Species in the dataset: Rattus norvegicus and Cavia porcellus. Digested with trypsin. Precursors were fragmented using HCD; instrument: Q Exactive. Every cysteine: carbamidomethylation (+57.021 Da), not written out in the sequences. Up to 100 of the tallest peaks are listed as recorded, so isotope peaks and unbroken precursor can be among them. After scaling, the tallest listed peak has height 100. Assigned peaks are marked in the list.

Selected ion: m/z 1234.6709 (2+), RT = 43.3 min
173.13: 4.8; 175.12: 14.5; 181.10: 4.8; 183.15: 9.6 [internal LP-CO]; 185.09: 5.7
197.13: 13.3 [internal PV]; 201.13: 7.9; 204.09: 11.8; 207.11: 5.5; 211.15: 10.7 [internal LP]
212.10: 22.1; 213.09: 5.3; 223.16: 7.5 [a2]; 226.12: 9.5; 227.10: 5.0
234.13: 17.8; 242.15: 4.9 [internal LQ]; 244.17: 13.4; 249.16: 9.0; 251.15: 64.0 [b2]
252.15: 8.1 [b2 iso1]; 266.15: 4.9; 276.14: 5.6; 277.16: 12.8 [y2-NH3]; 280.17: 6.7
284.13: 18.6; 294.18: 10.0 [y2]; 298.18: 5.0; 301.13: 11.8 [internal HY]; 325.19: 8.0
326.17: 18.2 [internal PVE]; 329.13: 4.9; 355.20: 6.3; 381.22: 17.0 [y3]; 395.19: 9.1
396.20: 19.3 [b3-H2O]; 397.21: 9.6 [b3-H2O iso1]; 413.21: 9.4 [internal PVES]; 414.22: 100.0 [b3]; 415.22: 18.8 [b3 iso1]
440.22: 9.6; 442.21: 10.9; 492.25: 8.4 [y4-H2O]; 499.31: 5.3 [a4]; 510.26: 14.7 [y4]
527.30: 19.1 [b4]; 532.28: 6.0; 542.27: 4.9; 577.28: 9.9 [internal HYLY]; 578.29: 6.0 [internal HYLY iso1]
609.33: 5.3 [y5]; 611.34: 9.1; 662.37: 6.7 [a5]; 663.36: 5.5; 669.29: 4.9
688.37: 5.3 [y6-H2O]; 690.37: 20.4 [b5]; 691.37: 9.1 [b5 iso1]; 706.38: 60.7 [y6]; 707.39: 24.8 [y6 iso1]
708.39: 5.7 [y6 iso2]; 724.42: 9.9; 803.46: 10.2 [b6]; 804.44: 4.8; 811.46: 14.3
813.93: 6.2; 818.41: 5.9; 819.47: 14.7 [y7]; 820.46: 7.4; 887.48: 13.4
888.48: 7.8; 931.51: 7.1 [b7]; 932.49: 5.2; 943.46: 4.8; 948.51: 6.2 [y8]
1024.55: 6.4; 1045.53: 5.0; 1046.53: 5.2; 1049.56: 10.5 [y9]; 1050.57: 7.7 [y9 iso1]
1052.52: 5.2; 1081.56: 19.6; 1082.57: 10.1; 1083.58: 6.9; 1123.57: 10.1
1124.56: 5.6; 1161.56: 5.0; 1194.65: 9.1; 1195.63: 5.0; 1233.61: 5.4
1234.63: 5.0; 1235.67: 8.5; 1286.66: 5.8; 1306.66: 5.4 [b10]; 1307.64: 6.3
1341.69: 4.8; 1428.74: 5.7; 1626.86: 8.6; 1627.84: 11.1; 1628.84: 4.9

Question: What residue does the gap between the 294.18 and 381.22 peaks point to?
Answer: The match is serine (S): gap 87.04, residue mass 87.03.

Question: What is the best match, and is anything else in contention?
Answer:
1. IHYLYLQNNFITELPVESFK [confident, 99%]

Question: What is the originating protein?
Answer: Prolargin (Prelp, Q9EQP5, Rattus norvegicus), residues 99 to 118.

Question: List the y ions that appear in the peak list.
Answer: y2, y3, y4, y5, y6, y7, y8 and y9.